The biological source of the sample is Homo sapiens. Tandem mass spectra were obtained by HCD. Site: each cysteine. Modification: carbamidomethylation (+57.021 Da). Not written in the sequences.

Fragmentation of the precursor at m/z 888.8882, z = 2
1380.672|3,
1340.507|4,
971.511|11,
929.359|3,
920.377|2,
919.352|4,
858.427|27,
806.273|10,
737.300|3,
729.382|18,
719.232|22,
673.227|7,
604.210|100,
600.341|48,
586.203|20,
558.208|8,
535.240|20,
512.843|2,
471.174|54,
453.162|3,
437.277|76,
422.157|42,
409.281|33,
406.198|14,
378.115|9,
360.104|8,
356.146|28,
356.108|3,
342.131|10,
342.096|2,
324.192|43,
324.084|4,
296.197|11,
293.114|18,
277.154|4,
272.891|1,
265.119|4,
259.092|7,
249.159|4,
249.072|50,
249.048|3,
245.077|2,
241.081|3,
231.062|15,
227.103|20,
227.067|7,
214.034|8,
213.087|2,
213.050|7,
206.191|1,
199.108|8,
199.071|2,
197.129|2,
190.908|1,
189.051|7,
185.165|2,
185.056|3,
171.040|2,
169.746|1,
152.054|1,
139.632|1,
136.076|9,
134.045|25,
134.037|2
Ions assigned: {"134.045": "y1", "136.076": "imm(Y)", "197.129": "a2", "199.108": "int PE-CO", "213.087": "int DP", "227.067": "int ED-H2O", "227.103": "int PE", "231.062": "y2-H2O", "241.081": "int EE-H2O", "245.077": "int ED", "249.072": "y2", "249.159": "int IY-CO", "259.092": "int EE", "265.119": "int YE-CO", "277.154": "int IY", "293.114": "int YE", "296.197": "a3", "324.192": "b3", "342.131": "int DPE", "356.146": "int PEE", "360.104": "y3-H2O", "378.115": "y3", "406.198": "int IYE", "409.281": "a4", "422.157": "int YEE", "437.277": "b4", "471.174": "int DPEE", "535.240": "int IYEE", "586.203": "y5-H2O", "600.341": "b5", "604.210": "y5", "719.232": "y6", "729.382": "b6", "806.273": "y7", "858.427": "b7", "919.352": "y8", "971.511": "b8", "1340.507": "y11"}
Possible identities:
  (-17.03)-QLVIYEEISDPEEDD (99%)
Monoisotopic mass: 1775.7625 Da | Mass error: -0.4 ppm | Measured neutral mass: 1775.762 Da | Order not fixed by the main ion series: Q1-V3, P11-E12